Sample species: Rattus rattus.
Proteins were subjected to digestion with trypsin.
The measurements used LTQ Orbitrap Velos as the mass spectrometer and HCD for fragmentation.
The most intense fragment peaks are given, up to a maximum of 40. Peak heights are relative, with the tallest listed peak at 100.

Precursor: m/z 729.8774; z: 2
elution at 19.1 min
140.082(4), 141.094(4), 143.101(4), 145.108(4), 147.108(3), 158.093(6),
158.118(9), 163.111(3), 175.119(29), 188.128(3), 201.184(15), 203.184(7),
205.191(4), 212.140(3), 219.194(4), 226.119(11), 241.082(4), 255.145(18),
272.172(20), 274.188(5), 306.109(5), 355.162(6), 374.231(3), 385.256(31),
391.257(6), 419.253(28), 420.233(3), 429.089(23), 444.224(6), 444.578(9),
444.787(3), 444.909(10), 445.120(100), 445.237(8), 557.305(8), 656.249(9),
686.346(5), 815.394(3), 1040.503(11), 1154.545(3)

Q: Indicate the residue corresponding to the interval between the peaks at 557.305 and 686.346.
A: The step is 129.041; glutamate (E) has residue mass 129.043 and matches it.

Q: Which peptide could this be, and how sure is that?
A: [iTRAQ8plex]-NPQEEGDIPR
Probability: 99%
Runners-up: none found

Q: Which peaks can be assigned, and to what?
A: 158.093: y1-17, 175.119: y1, 255.145: y2-17, 272.172: y2, 355.162: internal-PQE, 385.256: y3, 391.257: a1, 419.253: b1, 557.305: y5, 656.249: internal-PQEEGD, 686.346: y6, 815.394: y7, 1040.503: y9

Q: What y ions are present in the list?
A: y1, y2, y3, y5, y6, y7 and y9.

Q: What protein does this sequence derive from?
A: Protein phosphatase 1, regulatory subunit 3F (Ppp1r3f, A0A8I6AHW4, Rattus norvegicus), residues 387 to 396; number of other genes with the same peptide: 1.

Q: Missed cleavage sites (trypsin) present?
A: Missed cleavages: none.

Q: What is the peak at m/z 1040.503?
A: m/z 1040.503 is y9: the last 9 residues (PQEEGDIPR), charge 1+.